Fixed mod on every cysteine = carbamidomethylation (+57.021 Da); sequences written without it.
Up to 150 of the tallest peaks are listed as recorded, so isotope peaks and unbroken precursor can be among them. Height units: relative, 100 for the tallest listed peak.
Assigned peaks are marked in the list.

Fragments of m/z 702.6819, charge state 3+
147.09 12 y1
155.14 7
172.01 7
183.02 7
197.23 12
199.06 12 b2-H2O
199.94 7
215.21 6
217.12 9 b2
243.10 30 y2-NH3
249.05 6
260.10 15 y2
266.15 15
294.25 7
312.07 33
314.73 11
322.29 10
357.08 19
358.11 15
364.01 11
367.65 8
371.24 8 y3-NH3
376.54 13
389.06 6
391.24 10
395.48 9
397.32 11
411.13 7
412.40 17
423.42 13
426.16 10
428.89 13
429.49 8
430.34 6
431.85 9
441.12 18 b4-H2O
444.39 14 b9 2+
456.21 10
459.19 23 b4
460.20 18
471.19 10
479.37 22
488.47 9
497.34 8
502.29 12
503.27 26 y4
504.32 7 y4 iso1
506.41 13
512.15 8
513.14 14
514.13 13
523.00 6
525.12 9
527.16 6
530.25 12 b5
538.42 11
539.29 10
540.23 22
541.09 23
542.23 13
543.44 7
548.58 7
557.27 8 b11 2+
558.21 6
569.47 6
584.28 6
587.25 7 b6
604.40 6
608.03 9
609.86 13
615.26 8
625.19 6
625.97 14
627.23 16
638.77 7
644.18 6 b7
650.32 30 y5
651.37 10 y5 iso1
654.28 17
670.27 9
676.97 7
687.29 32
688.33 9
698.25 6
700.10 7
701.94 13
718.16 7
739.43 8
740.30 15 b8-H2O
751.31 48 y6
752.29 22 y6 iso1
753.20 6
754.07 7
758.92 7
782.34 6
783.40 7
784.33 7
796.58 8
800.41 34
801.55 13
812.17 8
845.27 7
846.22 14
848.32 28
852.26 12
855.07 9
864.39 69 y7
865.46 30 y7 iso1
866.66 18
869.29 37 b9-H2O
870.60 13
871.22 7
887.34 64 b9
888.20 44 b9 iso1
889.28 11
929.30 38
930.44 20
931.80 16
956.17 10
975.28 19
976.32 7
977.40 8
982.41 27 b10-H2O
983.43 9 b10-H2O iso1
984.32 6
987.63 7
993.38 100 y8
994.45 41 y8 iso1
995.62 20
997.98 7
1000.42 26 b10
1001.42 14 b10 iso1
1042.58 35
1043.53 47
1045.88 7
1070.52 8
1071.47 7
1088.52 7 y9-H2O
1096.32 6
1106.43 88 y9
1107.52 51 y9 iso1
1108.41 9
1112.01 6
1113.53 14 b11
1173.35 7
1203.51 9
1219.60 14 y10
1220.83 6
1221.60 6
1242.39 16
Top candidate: ESLEAGGNEIIELTM(ox)DQLK 99%
Calculated monoisotopic mass: 2105.0198 Da
Precursor mass error: +1.9 ppm
Intensity explained: 42%
Bonds covered: 14 of 18
Protein match: Amidinotransferase family protein (HMPREF0389_00349, D6GRZ3)
Order taken from the database: E1-S2, L3-E4, N8-E9, D16-Q17

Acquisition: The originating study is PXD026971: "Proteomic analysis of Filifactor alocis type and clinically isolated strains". The specimen is from Filifactor alocis. The protease used was trypsin. Instrument: Orbitrap Fusion; fragmentation: HCD. Fragments were measured at unit resolution, so match them within 0.5 m/z.